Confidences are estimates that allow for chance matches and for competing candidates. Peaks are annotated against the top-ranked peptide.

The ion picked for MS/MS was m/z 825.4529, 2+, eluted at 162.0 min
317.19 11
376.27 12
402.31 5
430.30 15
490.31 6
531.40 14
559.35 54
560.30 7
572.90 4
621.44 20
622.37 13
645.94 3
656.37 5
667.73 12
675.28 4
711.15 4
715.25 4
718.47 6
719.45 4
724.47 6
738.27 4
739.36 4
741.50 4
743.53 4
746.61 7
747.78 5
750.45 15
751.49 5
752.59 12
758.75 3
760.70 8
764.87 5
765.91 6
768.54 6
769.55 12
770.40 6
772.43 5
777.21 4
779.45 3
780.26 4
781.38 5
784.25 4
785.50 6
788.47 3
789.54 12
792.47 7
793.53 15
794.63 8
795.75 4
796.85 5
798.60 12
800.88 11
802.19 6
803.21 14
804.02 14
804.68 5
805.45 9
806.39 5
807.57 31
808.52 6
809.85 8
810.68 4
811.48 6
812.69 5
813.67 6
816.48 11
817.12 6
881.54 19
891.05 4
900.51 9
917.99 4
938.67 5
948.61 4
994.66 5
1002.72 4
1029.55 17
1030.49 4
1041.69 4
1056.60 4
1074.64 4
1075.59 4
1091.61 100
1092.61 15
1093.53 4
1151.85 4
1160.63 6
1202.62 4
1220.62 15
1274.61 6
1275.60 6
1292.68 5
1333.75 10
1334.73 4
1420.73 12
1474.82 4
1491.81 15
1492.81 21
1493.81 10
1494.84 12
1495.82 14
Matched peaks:
* 376.27 = y1
* 490.31 = y2
* 621.44 = y3
* 750.45 = y4
* 881.54 = y5
* 1091.61 = y7
* 1220.62 = y8
* 1333.75 = y9
* 667.73 = y9 2+
* 317.19 = b1
* 430.30 = b2
* 559.35 = b3
* 656.37 = b4
* 769.55 = b5
* 900.51 = b6
* 1029.55 = b7
* 1160.63 = b8
* 1274.61 = b9
* 1074.64 = y7-NH3
* 1202.62 = y8-H2O
* 402.31 = a2
* 531.40 = a3
* 741.50 = a5
* 816.48 = parent-H2O 2+
* 560.30 = b3 13C
* 770.40 = b5 13C
* 1030.49 = b7 13C
* 1092.61 = y7 13C
* 1334.73 = y9 13C
Best match: [+229.1629]-SLEPLMEMNK[+229.1629] - 99%
PTMs: a TMT 6/10/11-plex tag on the N-terminus and a TMT 6/10/11-plex tag on K10 | Share of listed intensity explained: 46% | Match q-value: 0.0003 | Taxon: Mus musculus | Precursor neutral mass: 1648.891 Da

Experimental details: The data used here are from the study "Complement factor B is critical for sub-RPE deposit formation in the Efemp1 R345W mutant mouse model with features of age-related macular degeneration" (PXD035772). In terms of species, the sample is from Mus musculus. For digestion, trypsin was used. Instrument used: Orbitrap Fusion Lumos. Fragmentation used: CID. MS2 resolution: low (0.5 m/z tolerance).